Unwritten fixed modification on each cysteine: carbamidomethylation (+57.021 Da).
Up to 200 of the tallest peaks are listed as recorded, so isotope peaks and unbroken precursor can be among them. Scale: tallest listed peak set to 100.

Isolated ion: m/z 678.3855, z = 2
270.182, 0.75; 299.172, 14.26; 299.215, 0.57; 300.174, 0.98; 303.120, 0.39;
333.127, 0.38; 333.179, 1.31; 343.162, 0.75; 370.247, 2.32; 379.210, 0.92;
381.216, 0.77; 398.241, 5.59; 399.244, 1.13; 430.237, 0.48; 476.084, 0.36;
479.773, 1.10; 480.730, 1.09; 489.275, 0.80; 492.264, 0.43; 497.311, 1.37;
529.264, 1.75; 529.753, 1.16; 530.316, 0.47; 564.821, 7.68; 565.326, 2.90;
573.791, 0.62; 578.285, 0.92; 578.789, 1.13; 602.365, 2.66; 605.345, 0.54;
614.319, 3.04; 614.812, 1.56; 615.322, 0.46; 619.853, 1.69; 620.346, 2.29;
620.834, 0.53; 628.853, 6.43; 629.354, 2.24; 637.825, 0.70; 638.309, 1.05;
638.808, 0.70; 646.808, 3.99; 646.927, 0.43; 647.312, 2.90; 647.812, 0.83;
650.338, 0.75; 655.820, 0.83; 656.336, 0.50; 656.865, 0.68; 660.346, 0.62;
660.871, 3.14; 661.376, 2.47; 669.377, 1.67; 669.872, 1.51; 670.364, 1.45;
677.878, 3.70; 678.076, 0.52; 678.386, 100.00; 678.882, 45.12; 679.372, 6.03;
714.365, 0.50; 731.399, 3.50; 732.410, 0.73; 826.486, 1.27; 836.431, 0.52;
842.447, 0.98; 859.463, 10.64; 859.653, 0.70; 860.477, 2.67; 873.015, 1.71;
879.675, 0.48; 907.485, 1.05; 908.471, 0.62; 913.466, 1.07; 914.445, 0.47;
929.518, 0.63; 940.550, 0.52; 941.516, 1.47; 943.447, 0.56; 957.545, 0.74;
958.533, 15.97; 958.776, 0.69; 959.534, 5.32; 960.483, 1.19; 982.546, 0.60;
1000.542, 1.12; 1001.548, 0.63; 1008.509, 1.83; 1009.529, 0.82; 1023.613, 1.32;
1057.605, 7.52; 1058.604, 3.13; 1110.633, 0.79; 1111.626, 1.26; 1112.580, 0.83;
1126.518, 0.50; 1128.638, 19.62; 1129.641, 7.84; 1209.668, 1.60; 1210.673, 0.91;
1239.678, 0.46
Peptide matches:
#1 VQAVVQELRGEK (prob. 99%)
Chemical formula: C58H102N18O19; Monoisotopic mass: 1354.7569 Da; Precursor error: -0.3 ppm; Share of listed intensity explained: 80%; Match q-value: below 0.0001; From protein: Transcription termination/antitermination protein NusA (nusA, Q1DAM8); Protein's organism: Myxococcus xanthus; Residues the ladder does not order: G10-E11
Ions assigned: internal-AVV at 270.182 | b3 at 299.172 | b3 isotope at 300.174 | y3 at 333.179 | a4 at 370.247 | b4-NH3 at 381.216 | b4 at 398.241 | b4 isotope at 399.244 | y7^2 at 430.237 | y8^2 at 479.773 | y4 at 489.275 | b5 at 497.311 | y10^2 at 564.821 | y10^2 isotope at 565.326 | y5 at 602.365 | b11^2 at 605.345 | y11-H2O^2 at 619.853 | y11-NH3^2 at 620.346 | y11^2 at 628.853 | y11^2 isotope at 629.354 | p-H2O^2 at 669.377 | p^2 at 678.386 | p^2 isotope at 678.882 | y6 at 731.399 | y7-NH3 at 842.447 | y7 at 859.463 | y8-NH3 at 941.516 | y8 at 958.533 | y8 isotope at 959.534 | b9 at 1023.613 | y9 at 1057.605 | y9 isotope at 1058.604 | y10-H2O at 1110.633 | y10-NH3 at 1111.626 | y10 at 1128.638 | y10 isotope at 1129.641 | b11 at 1209.668 | b11 isotope at 1210.673 | y11-NH3 at 1239.678

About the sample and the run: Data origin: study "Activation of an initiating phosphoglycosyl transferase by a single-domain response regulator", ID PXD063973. Sample origin: Myxococcus xanthus DK 1622. Sample details: strain: DK1622 background; material: cells. The protein sample was treated with trypsin for digestion. Spectra from Orbitrap Exploris 480, fragmentation method HCD.